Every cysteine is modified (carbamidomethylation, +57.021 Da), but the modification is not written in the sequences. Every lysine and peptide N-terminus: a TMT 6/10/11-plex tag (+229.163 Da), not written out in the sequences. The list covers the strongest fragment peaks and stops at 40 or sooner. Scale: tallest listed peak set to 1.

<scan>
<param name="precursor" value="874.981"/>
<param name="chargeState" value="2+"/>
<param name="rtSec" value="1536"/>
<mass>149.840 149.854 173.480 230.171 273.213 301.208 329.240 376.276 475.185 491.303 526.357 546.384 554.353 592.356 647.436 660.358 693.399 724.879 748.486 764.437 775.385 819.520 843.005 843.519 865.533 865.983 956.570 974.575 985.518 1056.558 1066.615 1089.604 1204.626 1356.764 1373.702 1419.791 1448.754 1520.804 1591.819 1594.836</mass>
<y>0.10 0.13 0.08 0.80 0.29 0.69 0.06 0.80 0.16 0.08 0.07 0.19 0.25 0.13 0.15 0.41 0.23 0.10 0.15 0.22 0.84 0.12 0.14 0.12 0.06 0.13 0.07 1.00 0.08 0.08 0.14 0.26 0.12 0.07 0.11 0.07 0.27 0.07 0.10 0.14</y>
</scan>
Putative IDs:
  APFDDPLATTDK 99%
Modifications: only the fixed ones
Formula: C73[13C]8H127N15[15N]2O25
Bond coverage: 9 of 11
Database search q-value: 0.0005
Protein: Uncharacterized protein (CHLRE_02g075900v5, A8IA26)
Protein positions: 237-248
Species: Chlamydomonas reinhardtii
Measured neutral mass: 1747.947 Da
What each peak is:
m/z 230.171: whole tag
m/z 273.213: a1
m/z 301.208: b1
m/z 376.276: y1
m/z 475.185: internal PFDD
m/z 491.303: y2
m/z 592.356: y3
m/z 660.358: b4
m/z 693.399: y4
m/z 724.879: y11^2
m/z 764.437: y5
m/z 775.385: b5
m/z 865.983: prec-H2O^2
m/z 956.570: y7-H2O
m/z 974.575: y7
m/z 985.518: b7
m/z 1056.558: b8
m/z 1089.604: y8
m/z 1204.626: y9
m/z 1448.754: y11

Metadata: The sample under study is from Chlamydomonas reinhardtii. Experimental condition: material: extracellular vesicles from culture medium. Protease used: trypsin. Fragment spectra were generated by HCD and measured on Orbitrap Fusion.